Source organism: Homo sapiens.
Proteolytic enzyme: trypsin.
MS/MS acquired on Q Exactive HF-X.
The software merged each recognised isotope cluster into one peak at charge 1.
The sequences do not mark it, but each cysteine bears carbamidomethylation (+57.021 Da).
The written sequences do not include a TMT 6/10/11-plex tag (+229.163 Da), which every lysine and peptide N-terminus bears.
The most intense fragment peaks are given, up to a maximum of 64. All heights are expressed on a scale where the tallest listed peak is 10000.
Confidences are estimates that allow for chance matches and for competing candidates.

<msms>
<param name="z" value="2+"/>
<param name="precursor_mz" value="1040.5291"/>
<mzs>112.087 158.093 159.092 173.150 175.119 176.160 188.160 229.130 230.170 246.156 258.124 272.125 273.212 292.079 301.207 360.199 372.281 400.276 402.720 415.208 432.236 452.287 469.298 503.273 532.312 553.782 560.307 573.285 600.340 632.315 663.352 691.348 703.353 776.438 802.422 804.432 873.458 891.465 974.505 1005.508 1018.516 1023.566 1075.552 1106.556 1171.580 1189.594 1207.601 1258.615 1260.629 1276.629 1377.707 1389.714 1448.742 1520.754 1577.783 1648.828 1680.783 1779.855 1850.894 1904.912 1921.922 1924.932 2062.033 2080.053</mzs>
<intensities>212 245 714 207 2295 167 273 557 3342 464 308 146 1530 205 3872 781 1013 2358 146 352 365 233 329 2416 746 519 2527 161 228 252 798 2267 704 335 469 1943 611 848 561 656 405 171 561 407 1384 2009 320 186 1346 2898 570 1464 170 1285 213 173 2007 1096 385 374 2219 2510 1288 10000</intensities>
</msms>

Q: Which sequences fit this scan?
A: AVCMLSNTTAVAEAWAR
How sure: 0.99

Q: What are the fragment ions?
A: 175.119 [y1]; 246.156 [y2]; 432.236 [y3]; 503.273 [y4]; 632.315 [y5]; 703.353 [y6]; 802.422 [y7]; 873.458 [y8]; 974.505 [y9]; 1075.552 [y10]; 1189.594 [y11]; 1276.629 [y12]; 1389.714 [y13]; 1520.754 [y14]; 1680.783 [y15]; 1779.855 [y16]; 301.207 [b1]; 400.276 [b2]; 560.307 [b3]; 691.348 [b4]; 804.432 [b5]; 891.465 [b6]; 1005.508 [b7]; 1106.556 [b8]; 1207.601 [b9]; 1377.707 [b11]; 1448.742 [b12]; 1577.783 [b13]; 1648.828 [b14]; 158.093 [y1-NH3]; 229.130 [y2-NH3]; 415.208 [y3-NH3]; 1171.580 [y11-H2O]; 1258.615 [y12-H2O]; 1260.629 [b10-H2O]; 273.212 [a1]; 372.281 [a2]; 532.312 [a3]; 663.352 [a4]; 776.438 [a5]; 2080.053 [precursor]; 258.124 [AW internal]; 272.125 [AEA internal]; 292.079 [CM internal]; 112.087 [imm(R-NH3)]; 159.092 [imm(W)]; 230.170 [cleaved tag]

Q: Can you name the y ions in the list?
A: y1, y2, y3, y4, y5, y6, y7, y8, y9, y10, y11, y12, y13, y14, y15 and y16.

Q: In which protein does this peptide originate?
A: Tubulin alpha-1C chain (TUBA1C, Q9BQE3), residues 374 to 390.

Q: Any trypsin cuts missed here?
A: None.

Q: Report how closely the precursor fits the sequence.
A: -0.4 ppm, based on a calculated m/z of 1040.5295.